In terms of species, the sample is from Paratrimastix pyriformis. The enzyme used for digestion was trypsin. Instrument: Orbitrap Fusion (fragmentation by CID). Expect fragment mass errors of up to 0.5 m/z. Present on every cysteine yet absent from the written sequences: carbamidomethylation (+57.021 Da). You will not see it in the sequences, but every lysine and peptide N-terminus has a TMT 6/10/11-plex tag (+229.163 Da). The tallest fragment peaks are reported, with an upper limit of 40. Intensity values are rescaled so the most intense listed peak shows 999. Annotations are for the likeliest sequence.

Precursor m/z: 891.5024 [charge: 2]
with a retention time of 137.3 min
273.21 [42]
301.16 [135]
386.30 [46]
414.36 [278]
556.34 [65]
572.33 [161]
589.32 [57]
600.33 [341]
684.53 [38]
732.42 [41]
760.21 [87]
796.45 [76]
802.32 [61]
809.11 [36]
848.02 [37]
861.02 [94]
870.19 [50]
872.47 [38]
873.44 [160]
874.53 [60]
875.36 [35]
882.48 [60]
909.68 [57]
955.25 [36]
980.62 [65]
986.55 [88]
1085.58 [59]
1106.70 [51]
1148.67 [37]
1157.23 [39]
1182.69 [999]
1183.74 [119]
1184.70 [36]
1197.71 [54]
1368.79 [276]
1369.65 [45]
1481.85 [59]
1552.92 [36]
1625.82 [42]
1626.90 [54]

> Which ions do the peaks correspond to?
802.32 → y7
873.44 → y8 +A
986.55 → y9 +L
1085.58 → y10 +V
1182.69 → y11 +P
1368.79 → y12 +W
1481.85 → y13 +L
301.16 → b1 +A
414.36 → b2 +L
600.33 → b3 +W
796.45 → b5 +PV
909.68 → b6 +L
980.62 → b7 +A
1197.71 → b9 +GC
732.42 → y13-H2O(2+)
273.21 → a1
386.30 → a2
572.33 → a3
882.48 → p-H2O(2+)
874.53 → y8 M+1
1183.74 → y11 M+1
1369.65 → y12 M+1

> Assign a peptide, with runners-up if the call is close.
  ALWPVLAGCPALER | 99%

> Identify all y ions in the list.
y7, y8, y9, y10, y11, y12 and y13.

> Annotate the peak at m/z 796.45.
That peak, m/z 796.45, is b5: the first 5 residues (ALWPV), charge 1+.

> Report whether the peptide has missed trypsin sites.
Count: 0.

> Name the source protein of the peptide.
F-box domain-containing protein (PAPYR_3347, A0ABQ8UQM2), residues 166 to 179.